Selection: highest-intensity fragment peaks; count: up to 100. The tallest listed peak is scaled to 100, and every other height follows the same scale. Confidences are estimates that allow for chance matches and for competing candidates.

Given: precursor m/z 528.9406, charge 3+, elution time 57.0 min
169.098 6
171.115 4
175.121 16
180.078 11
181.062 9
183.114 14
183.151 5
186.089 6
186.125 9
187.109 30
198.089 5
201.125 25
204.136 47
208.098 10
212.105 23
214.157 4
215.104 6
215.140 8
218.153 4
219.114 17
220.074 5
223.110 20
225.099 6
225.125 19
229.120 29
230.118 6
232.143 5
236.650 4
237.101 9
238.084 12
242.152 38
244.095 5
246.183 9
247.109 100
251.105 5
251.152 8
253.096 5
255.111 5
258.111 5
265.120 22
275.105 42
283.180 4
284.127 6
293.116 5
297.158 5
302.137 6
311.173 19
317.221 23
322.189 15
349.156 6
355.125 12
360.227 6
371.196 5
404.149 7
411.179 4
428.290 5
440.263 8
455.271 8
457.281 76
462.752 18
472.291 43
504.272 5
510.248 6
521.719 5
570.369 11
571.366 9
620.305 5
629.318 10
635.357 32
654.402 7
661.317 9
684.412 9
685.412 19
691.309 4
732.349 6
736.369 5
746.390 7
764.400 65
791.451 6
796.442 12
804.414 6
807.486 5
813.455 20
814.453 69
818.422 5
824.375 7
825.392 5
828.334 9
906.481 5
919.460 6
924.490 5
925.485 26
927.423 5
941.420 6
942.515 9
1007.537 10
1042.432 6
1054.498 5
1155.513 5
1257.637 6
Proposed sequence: IDVSYTDHSHIIGK - 99%
Mods: none | Molecular formula: C70H109N19O23 | Precursor error: +3.5 ppm | Backbone bonds with an ion: 10 of 13 | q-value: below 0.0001 | From protein: SAM domain-containing protein (A0A8R2G9B1) | Location: 146-159 | Stretches of unproven order: S4-Y5, S9-H10, G13-K14
Peak annotations:
  186.125 y2-18
  187.109 y2-17
  201.125 a2
  204.136 y2
  229.120 b2
  317.221 y3
  504.272 y9^2
  620.305 y11-18^2
  629.318 y11^2
  654.402 y6
  661.317 b6-18
  736.369 y13^2
  791.451 y7
  906.481 y8
  1007.537 y9
  1155.513 b10
  1257.637 y11
Apparently also in the isolation window: LQENLPNVK [z=2] - b2 242.152, y2 246.183, y3 360.227, b3 371.196, y4 457.281, y5 570.369, y6 684.412, y7 813.455

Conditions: Organism: Bombyx mori. Recorded for this sample: material: whole animal; time: egg, freshly laid (white); stage: egg. The proteins underwent trypsin digestion. Tandem mass spectra were obtained on Orbitrap Exploris 480 by means of HCD fragmentation.